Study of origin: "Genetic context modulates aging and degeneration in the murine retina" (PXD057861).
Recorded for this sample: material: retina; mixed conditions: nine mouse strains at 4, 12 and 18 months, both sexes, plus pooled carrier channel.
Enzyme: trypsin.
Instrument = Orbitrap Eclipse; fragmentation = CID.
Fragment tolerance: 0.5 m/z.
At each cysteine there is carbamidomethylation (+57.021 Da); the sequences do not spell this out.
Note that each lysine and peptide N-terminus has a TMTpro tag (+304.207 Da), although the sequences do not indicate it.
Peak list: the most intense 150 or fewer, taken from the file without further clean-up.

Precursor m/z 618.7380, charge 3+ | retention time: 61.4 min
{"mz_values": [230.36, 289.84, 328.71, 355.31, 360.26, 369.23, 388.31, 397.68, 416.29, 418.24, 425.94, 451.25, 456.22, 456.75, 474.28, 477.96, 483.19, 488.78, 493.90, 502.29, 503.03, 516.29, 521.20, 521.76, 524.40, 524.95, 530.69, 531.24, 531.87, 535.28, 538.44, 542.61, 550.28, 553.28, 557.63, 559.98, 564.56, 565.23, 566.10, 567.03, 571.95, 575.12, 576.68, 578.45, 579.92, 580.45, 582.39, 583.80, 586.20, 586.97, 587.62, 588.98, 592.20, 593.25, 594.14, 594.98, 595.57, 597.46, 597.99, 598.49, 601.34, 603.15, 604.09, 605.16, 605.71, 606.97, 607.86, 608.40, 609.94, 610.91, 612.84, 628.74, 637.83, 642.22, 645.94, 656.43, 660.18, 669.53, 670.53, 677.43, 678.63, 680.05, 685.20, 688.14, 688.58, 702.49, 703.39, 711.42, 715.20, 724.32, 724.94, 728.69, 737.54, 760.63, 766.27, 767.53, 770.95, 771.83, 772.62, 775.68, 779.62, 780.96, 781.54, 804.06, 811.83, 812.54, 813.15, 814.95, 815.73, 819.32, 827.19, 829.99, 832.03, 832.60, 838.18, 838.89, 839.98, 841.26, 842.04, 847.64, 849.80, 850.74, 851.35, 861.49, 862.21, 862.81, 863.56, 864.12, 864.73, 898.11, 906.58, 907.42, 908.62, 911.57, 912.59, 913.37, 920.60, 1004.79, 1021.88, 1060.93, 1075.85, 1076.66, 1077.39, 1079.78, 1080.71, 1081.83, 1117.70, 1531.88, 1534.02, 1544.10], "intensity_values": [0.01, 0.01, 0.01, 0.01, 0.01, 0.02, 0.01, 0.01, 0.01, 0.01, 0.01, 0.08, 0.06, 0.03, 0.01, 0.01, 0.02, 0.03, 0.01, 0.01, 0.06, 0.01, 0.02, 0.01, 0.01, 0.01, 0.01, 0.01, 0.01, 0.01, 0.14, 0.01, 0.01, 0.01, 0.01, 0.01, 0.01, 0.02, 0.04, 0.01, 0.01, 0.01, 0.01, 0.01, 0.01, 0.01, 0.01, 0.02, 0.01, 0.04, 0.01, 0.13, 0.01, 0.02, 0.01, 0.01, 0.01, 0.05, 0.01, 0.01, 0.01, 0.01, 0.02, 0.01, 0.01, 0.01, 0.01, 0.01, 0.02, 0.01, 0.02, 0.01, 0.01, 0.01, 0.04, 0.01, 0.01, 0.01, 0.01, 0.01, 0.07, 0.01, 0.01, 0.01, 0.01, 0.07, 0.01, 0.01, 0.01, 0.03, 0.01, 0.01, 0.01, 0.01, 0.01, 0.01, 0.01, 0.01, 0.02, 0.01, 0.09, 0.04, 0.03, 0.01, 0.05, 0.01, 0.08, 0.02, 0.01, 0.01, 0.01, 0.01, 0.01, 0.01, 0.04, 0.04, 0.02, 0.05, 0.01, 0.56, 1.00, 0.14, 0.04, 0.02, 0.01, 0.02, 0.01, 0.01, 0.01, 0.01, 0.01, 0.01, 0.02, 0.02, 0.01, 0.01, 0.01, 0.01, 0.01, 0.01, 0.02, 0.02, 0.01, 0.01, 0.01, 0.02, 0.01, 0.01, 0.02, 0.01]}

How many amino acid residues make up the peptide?
10 amino acid residues.

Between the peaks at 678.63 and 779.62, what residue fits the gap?
Observed 100.99, residue mass 101.05, matched to threonine (T).

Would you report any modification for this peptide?
No, there is none to report.

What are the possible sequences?
#1 KGPLATGGIK: 99%

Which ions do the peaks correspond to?
451.25 [y1]; 503.03 [b4 2+]; 538.44 [b5 2+]; 588.98 [b6 2+]; 645.94 [b8 2+]; 678.63 [y4]; 702.49 [b9 2+]; 779.62 [y5]